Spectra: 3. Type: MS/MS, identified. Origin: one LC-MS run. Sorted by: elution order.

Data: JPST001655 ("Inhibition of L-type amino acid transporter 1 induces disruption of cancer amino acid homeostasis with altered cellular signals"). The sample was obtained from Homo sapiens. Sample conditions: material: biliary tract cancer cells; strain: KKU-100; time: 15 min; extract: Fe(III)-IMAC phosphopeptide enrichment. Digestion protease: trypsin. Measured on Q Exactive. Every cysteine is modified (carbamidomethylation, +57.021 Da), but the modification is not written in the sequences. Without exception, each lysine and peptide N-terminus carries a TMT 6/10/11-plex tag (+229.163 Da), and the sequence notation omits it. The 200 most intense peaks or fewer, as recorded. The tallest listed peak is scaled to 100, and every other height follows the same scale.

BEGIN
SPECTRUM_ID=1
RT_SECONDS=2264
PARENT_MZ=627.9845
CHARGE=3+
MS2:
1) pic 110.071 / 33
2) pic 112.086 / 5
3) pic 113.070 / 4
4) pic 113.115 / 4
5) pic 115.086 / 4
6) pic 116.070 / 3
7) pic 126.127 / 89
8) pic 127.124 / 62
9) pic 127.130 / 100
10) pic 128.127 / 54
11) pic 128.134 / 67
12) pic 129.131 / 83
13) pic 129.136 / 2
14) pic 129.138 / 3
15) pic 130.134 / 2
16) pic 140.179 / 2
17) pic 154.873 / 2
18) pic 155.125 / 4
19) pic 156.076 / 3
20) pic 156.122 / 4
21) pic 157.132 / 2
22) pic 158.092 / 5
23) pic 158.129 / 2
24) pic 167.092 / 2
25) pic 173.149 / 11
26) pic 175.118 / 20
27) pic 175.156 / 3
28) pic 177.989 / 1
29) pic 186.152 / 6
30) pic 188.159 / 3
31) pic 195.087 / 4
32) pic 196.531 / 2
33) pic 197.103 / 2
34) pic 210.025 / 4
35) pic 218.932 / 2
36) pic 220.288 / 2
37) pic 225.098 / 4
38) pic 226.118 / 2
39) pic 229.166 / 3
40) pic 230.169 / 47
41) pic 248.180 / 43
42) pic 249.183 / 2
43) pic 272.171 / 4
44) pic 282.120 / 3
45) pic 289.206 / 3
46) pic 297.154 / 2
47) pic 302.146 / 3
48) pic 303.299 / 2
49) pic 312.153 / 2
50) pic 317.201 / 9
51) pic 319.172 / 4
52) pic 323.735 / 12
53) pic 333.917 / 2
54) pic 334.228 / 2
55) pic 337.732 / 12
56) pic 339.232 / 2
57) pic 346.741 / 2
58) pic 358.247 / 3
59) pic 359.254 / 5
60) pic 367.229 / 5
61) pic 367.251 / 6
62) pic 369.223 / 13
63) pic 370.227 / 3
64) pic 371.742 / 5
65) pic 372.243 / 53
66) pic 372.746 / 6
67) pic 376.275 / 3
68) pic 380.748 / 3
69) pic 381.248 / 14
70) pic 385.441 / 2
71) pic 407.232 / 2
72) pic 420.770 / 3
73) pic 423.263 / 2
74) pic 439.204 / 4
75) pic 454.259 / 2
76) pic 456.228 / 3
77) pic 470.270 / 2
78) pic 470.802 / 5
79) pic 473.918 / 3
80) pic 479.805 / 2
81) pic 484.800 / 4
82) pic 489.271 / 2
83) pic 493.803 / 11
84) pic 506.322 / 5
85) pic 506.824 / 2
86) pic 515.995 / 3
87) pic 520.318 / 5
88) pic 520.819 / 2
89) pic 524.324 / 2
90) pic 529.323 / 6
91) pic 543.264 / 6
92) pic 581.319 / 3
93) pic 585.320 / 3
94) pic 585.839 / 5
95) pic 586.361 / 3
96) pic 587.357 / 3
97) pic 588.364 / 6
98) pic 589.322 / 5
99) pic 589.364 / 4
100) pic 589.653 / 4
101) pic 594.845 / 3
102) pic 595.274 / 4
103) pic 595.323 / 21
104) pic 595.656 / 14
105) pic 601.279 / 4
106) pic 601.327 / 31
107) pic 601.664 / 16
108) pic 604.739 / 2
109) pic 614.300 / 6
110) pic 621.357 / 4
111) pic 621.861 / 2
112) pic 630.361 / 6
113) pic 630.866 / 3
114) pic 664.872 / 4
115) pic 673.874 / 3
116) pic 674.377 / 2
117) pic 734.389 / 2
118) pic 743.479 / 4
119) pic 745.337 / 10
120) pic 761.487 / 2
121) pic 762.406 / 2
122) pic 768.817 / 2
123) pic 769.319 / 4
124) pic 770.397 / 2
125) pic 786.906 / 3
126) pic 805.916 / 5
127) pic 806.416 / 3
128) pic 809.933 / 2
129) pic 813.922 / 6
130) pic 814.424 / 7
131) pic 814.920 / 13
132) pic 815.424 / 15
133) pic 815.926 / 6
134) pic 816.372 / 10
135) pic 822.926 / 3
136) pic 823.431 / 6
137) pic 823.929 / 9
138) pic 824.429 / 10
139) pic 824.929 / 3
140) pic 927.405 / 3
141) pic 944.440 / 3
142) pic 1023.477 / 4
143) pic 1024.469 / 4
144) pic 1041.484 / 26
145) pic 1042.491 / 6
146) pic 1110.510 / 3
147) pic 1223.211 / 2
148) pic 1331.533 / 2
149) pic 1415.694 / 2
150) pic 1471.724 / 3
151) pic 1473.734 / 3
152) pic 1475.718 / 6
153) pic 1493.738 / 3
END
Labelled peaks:
mz,ion
110.071,H immonium
112.086,R-NH3 immonium
126.127,tag reporter
127.124,tag reporter
127.130,tag reporter
128.127,tag reporter
128.134,tag reporter
129.131,tag reporter
129.136,tag reporter
129.138,tag reporter
130.134,tag reporter
158.092,y1-NH3
175.118,y1
230.169,tag ion
282.120,SHG internal
289.206,a1
297.154,PQA internal
302.146,y3-NH3
317.201,b1
319.172,y3
337.732,b2++
372.243,b3-H3PO4++
372.746,b3-H3PO4++ isotope
420.770,b4-H3PO4++
439.204,y4-NH3
456.228,y4
484.800,b5-H3PO4++
520.318,b6-H3PO4++
520.819,b6-H3PO4++ isotope
543.264,y5
585.839,b7-H3PO4++
595.323,parent-H3PO4+++
595.656,parent-H3PO4+++ isotope
604.739,y11++
614.300,y6
621.357,b8-H3PO4++
621.861,b8-H3PO4++ isotope
664.872,b9-H3PO4++
734.389,y12-H3PO4++
743.479,b3-H3PO4
745.337,y7
816.372,y8
824.429,b3-NH3
927.405,y9-NH3
944.440,y9
1023.477,y10-H2O
1024.469,y10-NH3
1041.484,y10
1042.491,y10 isotope
1110.510,y11-H3PO4
Putative IDs: {"SKS(+79.97)PQAMASHGSR": 0.99}
Measured neutral mass: 1880.932 Da

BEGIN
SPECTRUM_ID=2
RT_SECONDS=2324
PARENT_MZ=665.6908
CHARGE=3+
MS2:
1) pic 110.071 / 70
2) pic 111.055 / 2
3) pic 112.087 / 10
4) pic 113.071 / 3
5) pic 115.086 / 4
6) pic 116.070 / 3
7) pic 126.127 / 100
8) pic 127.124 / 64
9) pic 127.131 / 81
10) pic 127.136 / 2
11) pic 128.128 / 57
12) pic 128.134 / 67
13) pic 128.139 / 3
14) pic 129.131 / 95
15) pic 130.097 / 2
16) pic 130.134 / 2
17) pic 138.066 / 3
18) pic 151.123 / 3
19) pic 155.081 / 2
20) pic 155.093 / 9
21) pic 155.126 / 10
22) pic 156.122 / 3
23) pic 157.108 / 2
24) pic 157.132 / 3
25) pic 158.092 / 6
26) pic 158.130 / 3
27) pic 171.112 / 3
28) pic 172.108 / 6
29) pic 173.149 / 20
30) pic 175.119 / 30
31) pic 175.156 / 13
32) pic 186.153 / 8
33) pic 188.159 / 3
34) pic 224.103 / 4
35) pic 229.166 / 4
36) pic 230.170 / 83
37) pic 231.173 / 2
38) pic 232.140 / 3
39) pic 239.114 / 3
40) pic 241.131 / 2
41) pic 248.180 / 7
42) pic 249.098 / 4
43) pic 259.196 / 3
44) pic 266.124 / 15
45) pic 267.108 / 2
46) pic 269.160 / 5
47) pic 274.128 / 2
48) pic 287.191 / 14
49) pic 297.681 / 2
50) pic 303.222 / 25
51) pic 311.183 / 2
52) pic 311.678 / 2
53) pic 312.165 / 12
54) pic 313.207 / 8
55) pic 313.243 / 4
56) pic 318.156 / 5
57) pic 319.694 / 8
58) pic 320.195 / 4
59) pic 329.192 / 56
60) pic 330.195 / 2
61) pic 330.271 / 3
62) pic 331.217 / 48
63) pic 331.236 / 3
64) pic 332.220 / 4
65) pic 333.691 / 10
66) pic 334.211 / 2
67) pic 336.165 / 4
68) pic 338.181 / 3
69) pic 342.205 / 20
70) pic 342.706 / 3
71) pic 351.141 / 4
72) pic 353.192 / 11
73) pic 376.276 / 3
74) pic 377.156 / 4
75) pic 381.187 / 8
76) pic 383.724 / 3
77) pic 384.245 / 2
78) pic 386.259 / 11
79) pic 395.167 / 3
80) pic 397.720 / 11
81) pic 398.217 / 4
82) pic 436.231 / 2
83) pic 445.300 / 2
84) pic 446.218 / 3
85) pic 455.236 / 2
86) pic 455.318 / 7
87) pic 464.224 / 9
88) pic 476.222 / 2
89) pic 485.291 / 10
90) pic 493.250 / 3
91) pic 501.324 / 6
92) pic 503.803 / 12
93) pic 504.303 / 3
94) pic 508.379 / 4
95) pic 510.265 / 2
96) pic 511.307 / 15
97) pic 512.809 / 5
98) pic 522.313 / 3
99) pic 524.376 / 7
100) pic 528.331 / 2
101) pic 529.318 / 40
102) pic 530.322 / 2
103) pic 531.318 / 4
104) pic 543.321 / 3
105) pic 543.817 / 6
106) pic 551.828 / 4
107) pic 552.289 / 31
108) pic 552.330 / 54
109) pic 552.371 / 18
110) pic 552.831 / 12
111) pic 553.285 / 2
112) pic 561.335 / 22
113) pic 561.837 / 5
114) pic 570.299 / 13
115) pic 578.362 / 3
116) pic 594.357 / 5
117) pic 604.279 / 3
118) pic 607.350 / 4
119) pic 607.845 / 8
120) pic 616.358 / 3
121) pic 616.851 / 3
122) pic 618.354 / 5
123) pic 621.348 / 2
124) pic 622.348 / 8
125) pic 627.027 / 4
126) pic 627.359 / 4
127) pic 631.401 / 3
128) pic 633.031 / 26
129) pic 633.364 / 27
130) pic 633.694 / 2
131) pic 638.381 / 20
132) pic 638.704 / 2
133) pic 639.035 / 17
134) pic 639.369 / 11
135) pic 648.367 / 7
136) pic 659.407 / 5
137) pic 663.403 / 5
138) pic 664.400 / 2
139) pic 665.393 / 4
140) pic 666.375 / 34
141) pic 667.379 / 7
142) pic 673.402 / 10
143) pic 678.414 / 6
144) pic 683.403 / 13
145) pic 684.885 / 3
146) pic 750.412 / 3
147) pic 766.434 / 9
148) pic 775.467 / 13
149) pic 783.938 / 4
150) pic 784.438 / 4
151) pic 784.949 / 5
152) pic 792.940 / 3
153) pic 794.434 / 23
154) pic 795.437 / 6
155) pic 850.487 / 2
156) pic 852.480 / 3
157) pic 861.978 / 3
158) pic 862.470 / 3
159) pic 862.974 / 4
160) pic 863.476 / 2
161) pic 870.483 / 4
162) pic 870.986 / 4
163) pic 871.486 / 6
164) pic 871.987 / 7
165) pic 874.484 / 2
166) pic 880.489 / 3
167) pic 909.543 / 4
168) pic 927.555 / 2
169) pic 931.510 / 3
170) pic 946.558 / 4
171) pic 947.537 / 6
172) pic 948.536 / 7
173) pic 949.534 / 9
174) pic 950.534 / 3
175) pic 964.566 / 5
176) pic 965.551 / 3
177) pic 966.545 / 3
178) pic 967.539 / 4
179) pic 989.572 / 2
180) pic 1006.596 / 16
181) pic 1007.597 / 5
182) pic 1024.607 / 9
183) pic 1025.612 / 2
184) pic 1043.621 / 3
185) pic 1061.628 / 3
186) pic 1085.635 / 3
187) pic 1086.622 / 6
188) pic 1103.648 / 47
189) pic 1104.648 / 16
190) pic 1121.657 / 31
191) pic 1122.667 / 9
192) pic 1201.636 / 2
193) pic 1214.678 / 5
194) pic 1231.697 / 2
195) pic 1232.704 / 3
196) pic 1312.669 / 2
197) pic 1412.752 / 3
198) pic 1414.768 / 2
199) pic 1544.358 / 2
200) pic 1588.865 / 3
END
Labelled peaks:
mz,ion
110.071,H immonium
112.087,R-NH3 immonium
126.127,tag reporter
127.124,tag reporter
127.131,tag reporter
127.136,tag reporter
128.128,tag reporter
128.134,tag reporter
128.139,tag reporter
129.131,tag reporter
130.134,tag reporter
155.081,PG internal
157.108,y1-H2O
158.092,y1-NH3
175.119,y1
230.170,tag ion
231.173,tag ion isotope
232.140,y2
239.114,TH internal
266.124,HQ internal
303.222,a1
311.183,y3-H2O
312.165,y3-NH3
318.156,PTH-H2O internal
329.192,y3
330.195,y3 isotope
331.217,b1
332.220,b1 isotope
333.691,b4++
336.165,PTH internal
397.720,b5++
398.217,y4-H3PO4
455.236,y5-H3PO4
455.318,PK internal
464.224,PTHQ internal
501.324,a3
503.803,y8-H3PO4++
504.303,y8-H3PO4++ isotope
511.307,b3-H2O
529.318,b3
530.322,b3 isotope
552.289,y6-H3PO4
552.330,y9-H3PO4++
552.371,PPK internal
552.831,y9-H3PO4++ isotope
616.358,y10-H3PO4++
633.031,parent-H3PO4+++
633.364,parent-H3PO4+++ isotope
633.694,parent-H3PO4+++ 2nd isotope
648.367,b4-H2O
673.402,b8++
684.885,y11-H3PO4++
766.434,a5
783.938,y13-H3PO4++
784.438,y13-H3PO4++ isotope
784.949,b11-H3PO4++
794.434,b5
795.437,b5 isotope
861.978,b13-H3PO4++
909.543,y7-H3PO4
1006.596,y8-H3PO4
1007.597,y8-H3PO4 isotope
1103.648,y9-H3PO4
1104.648,y9-H3PO4 isotope
1201.636,y9
1231.697,y10-H3PO4
1232.704,y10-H3PO4 isotope
1312.669,y10-NH3
Putative IDs: {"TPTHQPPKPGS(+79.97)PGR": 0.99}
Measured neutral mass: 1994.051 Da

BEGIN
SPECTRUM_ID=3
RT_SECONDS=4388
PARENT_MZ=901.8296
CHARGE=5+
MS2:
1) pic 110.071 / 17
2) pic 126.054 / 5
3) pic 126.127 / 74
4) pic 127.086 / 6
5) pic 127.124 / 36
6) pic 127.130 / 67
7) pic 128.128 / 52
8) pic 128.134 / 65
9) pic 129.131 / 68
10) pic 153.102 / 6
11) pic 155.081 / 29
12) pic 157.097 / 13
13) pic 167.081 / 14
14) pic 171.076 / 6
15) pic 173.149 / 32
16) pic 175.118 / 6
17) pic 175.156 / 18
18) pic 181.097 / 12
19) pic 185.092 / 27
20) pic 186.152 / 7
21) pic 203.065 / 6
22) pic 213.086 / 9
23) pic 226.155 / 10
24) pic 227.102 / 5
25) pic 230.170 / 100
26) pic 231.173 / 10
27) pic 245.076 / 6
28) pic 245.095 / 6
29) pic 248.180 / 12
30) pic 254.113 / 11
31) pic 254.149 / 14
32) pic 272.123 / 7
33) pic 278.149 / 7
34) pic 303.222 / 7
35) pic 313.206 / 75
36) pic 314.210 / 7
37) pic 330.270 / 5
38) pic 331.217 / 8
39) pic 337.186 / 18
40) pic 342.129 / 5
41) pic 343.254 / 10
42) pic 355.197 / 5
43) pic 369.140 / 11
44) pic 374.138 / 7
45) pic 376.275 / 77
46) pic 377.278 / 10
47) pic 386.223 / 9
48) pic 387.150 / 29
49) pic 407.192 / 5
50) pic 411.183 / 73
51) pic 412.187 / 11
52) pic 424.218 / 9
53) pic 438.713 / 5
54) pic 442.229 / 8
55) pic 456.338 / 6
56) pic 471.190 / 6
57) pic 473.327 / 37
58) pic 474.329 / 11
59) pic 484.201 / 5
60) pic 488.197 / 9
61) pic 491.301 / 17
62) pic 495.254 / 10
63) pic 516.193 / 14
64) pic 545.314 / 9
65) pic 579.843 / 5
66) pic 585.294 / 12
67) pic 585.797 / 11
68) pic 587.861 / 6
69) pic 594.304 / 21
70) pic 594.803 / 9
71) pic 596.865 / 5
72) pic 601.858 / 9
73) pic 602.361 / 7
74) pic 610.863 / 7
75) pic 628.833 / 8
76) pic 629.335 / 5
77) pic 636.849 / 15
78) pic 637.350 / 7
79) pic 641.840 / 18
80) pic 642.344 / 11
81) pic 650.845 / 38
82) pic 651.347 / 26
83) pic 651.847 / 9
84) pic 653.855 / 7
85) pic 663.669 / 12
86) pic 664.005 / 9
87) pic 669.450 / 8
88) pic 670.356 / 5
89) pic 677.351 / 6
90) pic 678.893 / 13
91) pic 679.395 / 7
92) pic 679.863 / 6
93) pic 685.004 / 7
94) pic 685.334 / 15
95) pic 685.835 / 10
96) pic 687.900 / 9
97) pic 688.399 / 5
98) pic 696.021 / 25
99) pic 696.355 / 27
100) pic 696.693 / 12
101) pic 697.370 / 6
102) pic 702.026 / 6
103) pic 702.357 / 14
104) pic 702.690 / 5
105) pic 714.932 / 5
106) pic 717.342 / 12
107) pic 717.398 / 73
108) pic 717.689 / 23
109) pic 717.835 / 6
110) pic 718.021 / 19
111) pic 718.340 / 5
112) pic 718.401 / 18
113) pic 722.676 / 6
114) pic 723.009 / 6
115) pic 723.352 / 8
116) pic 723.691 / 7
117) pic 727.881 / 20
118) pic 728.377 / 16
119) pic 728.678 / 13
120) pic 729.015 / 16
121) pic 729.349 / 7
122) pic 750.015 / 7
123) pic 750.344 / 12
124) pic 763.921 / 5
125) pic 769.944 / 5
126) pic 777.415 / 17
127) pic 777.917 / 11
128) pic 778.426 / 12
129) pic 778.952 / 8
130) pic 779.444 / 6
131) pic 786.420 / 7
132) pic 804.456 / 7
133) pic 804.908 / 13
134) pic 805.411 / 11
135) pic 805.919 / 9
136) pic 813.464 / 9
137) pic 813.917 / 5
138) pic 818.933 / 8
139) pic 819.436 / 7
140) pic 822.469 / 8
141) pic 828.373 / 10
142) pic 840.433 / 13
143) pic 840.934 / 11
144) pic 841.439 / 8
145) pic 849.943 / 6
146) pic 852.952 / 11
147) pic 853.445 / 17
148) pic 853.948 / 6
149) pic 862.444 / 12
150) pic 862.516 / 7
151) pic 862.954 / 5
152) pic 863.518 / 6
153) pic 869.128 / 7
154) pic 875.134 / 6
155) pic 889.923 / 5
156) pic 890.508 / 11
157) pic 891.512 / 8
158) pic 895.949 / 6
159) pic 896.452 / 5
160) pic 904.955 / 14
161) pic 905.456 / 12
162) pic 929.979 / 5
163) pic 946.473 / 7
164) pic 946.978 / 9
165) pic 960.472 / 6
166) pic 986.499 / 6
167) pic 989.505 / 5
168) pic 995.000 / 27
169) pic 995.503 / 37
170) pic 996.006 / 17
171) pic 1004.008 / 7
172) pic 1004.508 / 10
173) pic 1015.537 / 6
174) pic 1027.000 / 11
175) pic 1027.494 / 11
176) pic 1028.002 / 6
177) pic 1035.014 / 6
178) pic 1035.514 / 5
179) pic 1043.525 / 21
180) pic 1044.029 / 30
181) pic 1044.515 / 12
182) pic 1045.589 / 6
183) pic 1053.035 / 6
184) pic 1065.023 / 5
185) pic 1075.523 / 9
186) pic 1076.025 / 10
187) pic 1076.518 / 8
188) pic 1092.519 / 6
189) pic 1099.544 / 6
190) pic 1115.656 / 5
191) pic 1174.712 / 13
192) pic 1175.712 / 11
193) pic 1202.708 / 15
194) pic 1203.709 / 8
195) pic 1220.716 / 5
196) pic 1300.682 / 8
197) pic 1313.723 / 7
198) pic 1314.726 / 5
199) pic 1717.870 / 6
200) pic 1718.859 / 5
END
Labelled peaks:
mz,ion
110.071,H immonium
126.127,tag reporter
127.124,tag reporter
127.130,tag reporter
128.128,tag reporter
128.134,tag reporter
129.131,tag reporter
230.170,tag ion
231.173,tag ion isotope
254.113,SPS-H2O internal
254.149,PGV internal
272.123,SPS internal
342.129,DEP internal
355.197,PGVT internal
374.138,PM(+15.99)E internal
376.275,y1
377.278,y1 isotope
387.150,PSSD internal
411.183,b1
412.187,b1 isotope
438.713,b5++
442.229,PGVTS internal
471.190,EPPM(+15.99) internal
491.301,y2
495.254,b6++
516.193,PSSDE internal
545.314,b8-H3PO4++
585.294,b8-H2O++
585.797,b8-H2O++ isotope
594.304,b8++
594.803,b8++ isotope
601.858,b9-H3PO4++
602.361,b9-H3PO4++ isotope
641.840,b9-H2O++
642.344,b9-H2O++ isotope
650.845,b9++
651.347,b9++ isotope
651.847,b9++ 2nd isotope
653.855,y9-H3PO4++
678.893,b11-H3PO4++
679.395,b11-H3PO4++ isotope
697.370,y10-H3PO4++
717.398,y4
727.881,b11++
728.377,b11++ isotope
750.015,y17+++
750.344,y17+++ isotope
777.415,b12++
777.917,b12++ isotope
778.952,b13-H3PO4++
786.420,y5-H3PO4
818.933,b13-H2O++
819.436,b13-H2O++ isotope
822.469,b14-H3PO4++
840.433,y13-H3PO4++
840.934,y13-H3PO4++ isotope
841.439,y13-H3PO4++ 2nd isotope
862.444,b14-H2O++
904.955,y14-H3PO4++
905.456,y14-H3PO4++ isotope
989.505,b6
1015.537,b18-H3PO4++
1027.000,y16-H3PO4++
1027.494,y16-H3PO4++ isotope
1028.002,y16-H3PO4++ 2nd isotope
1075.523,y17-H3PO4++
1076.025,y17-H3PO4++ isotope
1076.518,y17-H3PO4++ 2nd isotope
1202.708,b9-H3PO4
1203.709,b9-H3PO4 isotope
1300.682,b9
Putative IDs: {"T(+79.97)PPRDLPTIPGVTSPSSDEPPM(+15.99)EASQSHLRNS(+79.97)PEDK at M+1": 0.95}
Measured neutral mass: 4504.112 Da (M+1 peak)